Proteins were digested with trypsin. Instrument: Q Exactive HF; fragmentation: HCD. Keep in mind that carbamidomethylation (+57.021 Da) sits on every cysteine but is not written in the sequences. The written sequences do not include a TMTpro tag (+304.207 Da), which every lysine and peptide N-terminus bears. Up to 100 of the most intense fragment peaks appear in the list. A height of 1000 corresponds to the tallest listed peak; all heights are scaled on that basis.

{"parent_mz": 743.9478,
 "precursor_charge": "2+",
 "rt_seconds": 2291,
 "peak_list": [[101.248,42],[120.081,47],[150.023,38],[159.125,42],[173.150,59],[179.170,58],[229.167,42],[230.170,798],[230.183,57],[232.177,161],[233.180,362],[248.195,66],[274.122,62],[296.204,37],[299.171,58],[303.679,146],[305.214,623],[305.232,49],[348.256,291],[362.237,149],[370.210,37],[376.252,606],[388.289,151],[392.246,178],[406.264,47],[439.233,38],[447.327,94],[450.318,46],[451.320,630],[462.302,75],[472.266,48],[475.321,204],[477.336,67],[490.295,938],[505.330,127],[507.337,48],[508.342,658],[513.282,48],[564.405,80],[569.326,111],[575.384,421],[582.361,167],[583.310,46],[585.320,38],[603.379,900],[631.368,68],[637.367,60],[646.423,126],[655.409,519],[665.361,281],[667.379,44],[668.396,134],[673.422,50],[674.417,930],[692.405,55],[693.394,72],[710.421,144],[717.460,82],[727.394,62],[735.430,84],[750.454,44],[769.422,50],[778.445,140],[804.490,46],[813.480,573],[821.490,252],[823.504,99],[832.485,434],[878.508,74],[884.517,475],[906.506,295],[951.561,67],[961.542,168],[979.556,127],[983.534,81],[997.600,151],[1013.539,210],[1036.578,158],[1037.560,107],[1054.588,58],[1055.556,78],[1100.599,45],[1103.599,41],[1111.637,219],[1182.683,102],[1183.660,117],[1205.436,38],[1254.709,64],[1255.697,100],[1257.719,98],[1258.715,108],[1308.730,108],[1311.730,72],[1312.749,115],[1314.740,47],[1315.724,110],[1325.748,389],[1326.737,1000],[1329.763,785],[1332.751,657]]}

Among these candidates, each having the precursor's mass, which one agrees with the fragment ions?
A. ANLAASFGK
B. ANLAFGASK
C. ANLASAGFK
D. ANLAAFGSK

It is A, ANLAASFGK. Matched ions (b and y): 14 for A, 12 for B, 12 for C and 10 for D.

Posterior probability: 0.99
Annotated peaks: [(120.081, "imm. F"), (299.171, "internal NLA"), (305.214, "intact tag"), (348.256, "a1"), (370.210, "internal NLAA"), (376.252, "b1"), (451.320, "y1"), (462.302, "a2"), (490.295, "b2"), (508.342, "y2"), (575.384, "a3"), (603.379, "b3"), (646.423, "a4"), (655.409, "y3"), (674.417, "b4"), (735.430, "precursor-17(2+)"), (804.490, "a6"), (813.480, "y5"), (832.485, "b6"), (884.517, "y6"), (951.561, "a7"), (961.542, "b7-18"), (979.556, "b7"), (997.600, "y7"), (1036.578, "b8"), (1111.637, "y8")]